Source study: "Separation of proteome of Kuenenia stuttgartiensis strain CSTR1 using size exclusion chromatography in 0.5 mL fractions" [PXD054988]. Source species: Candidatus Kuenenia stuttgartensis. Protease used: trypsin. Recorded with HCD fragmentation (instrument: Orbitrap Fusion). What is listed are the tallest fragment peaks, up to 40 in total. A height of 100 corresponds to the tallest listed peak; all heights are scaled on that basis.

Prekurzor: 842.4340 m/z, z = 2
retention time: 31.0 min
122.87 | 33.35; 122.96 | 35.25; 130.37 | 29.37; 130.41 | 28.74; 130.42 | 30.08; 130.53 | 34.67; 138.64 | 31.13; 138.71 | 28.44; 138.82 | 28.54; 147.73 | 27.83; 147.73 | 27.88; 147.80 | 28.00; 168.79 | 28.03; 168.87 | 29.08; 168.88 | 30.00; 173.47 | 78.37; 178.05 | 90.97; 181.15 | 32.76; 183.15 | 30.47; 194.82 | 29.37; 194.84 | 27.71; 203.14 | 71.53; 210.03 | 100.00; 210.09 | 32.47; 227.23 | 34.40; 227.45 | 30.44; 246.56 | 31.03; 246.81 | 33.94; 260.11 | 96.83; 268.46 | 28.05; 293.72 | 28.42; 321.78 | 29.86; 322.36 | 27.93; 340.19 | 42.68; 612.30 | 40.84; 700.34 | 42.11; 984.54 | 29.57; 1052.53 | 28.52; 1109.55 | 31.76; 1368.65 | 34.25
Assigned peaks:
* 203.14 = y2
* 260.11 = b2
* 700.34 = b6
* 984.54 = y10
* 1368.65 = b13
Candidate: VC(cam)PIETPEGTNIGLIA
Assignment confidence: 80%
Precursor neutral mass: 1682.853 Da